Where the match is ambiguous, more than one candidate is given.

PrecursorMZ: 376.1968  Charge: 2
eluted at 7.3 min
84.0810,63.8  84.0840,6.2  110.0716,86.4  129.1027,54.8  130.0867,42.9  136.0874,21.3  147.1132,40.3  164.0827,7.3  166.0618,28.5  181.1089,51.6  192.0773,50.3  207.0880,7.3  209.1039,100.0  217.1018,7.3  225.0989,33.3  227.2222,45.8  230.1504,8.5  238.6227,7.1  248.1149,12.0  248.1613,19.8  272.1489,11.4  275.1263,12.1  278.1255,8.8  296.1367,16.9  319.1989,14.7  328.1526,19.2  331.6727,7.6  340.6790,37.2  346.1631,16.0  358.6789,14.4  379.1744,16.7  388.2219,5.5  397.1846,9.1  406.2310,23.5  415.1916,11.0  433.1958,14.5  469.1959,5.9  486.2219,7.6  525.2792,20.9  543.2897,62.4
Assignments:
m/z 147.1132: y1
m/z 248.1613: y2
m/z 319.1989: y3
m/z 406.2310: y4
m/z 543.2897: y5
m/z 272.1489: y5++
m/z 340.6790: y6++
m/z 209.1039: b2
m/z 346.1631: b3
m/z 433.1958: b4
m/z 217.1018: b4++
m/z 129.1027: y1-H2O
m/z 130.0867: y1-NH3
m/z 230.1504: y2-H2O
m/z 388.2219: y4-H2O
m/z 525.2792: y5-H2O
m/z 331.6727: y6-H2O++
m/z 328.1526: b3-H2O
m/z 486.2219: b5-H2O
m/z 181.1089: a2
m/z 207.0880: HS-H2O internal
m/z 225.0989: HS internal
m/z 275.1263: HH internal
m/z 278.1255: HSA-H2O internal
m/z 296.1367: HSA internal
m/z 397.1846: HSAT internal
m/z 84.0810: K-NH3 immonium
m/z 110.0716: H immonium
Likeliest peptide: AHHSATK
Estimated confidence: almost certain
Theoretical neutral mass: 750.3773 Da
Neutral mass: 750.379 Da
Residues the ladder does not order: none

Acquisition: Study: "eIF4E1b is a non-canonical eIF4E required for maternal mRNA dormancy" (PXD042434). Sample origin: Danio rerio. Anti-GFP agarose immunoprecipitation from oocyte or embryo lysates, on-bead tryptic digestion; nanoLC (PepMap C18, 120 min gradient) on Orbitrap Exploris 480 or Orbitrap Eclipse with FAIMS, data-dependent acquisition. The digestion used trypsin. Fragmentation by HCD.